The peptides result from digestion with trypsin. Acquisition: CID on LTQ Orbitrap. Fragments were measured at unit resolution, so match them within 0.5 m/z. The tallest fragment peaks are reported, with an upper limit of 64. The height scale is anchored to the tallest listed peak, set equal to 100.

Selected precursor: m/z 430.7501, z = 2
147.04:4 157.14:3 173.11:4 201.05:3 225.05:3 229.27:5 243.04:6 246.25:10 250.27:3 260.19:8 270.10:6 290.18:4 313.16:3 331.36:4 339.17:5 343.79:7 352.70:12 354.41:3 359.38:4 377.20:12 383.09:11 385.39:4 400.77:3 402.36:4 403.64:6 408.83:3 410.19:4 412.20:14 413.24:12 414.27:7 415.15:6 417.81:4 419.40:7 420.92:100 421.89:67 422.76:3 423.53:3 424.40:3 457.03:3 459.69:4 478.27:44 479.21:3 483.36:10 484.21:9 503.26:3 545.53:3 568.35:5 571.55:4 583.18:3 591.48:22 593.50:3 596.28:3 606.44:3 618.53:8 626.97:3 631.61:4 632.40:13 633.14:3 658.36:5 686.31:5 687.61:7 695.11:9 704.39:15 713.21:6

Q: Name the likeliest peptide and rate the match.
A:
  GVILTSDR	secure

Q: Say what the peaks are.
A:
270.10 b(3)+
290.18 y(2)+
352.70 y(6)++
377.20 y(3)+
383.09 b(4)+
478.27 y(4)+
479.21 y(4)+ isotope
591.48 y(5)+
704.39 y(6)+

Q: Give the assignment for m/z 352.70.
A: The peak at m/z 352.70 belongs to y(6)++, i.e. the last 6 residues (ILTSDR), charge 2+.

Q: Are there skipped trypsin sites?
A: No missed sites.